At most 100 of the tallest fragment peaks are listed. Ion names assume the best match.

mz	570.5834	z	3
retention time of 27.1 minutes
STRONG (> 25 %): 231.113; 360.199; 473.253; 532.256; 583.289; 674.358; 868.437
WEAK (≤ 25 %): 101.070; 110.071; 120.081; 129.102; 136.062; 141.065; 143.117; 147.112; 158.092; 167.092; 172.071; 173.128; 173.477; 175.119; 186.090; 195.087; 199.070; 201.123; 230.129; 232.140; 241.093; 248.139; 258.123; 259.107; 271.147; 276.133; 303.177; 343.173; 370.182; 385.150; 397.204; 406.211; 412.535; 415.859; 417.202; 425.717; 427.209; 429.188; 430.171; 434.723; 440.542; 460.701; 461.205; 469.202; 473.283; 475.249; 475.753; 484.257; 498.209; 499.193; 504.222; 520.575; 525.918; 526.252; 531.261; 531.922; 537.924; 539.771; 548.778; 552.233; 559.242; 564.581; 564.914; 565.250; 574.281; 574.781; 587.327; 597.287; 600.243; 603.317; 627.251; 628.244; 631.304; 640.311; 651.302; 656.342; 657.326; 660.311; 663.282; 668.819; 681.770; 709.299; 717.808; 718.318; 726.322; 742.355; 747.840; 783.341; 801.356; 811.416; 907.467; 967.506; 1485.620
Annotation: 175.119: y1 +R, 232.140: y2 +G, 303.177: y3 +A, 360.199: y4 +G, 473.283: y5 +I, 587.327: y6 +N, 674.358: y7 +S, 811.416: y8 +H, 406.211: y8^2, 868.437: y9 +G, 434.723: y9^2, 967.506: y10 +V, 484.257: y10^2, 548.778: y11^2 +E, 717.808: y14^2 +GNS[Phospho], 276.133: b2 +QF, 158.092: y1-NH3, 343.173: y4-NH3, 656.342: y7-H2O, 657.326: y7-NH3, 397.204: y8-H2O^2, 425.717: y9-H2O^2, 475.249: y10-H2O^2, 539.771: y11-H2O^2, 583.289: y12-H3PO4^2, 640.311: y13-H3PO4^2, 668.819: y14-H3PO4^2, 709.299: y14-NH3^2, 742.355: y15-H3PO4^2, 258.123: b2-H2O, 259.107: b2-NH3, 429.188: b4-H2O, 430.171: b4-NH3, 801.356: b8-H3PO4, 101.070: a1, 248.139: a2, 537.924: p-H3PO4^3, 564.581: p-H2O^3, 564.914: p-NH3^3, 167.092: internal GH-CO, 172.071: internal GN, 195.087: internal GH, 110.071: immonium H, 120.081: immonium F, 475.753: y10-H2O^2 iso1, 565.250: p-NH3^3 iso1
Best candidate: QFGNS[Phospho]EVGHSNIGAGR
ID confidence: confident
Chemical formula: C67H105N24O27P; Precursor mass error: -2.0 ppm; Explained intensity: 54%; Bonds covered: 12 of 15; From protein: 2,3-bisphosphoglycerate-independent phosphoglycerate mutase (gpmI, T0D0V9); Species: Alicyclobacillus acidoterrestris; Cleavage: one end was not made by the enzyme; Residues whose order the peaks leave open: Q1-F2, G3-S5

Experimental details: The biological material was derived from Alicyclobacillus acidoterrestris. Experimental condition: material: cells; medium: AAM medium. enzyme=trypsin. MS2 spectra: HCD, acquired on Q Exactive HF.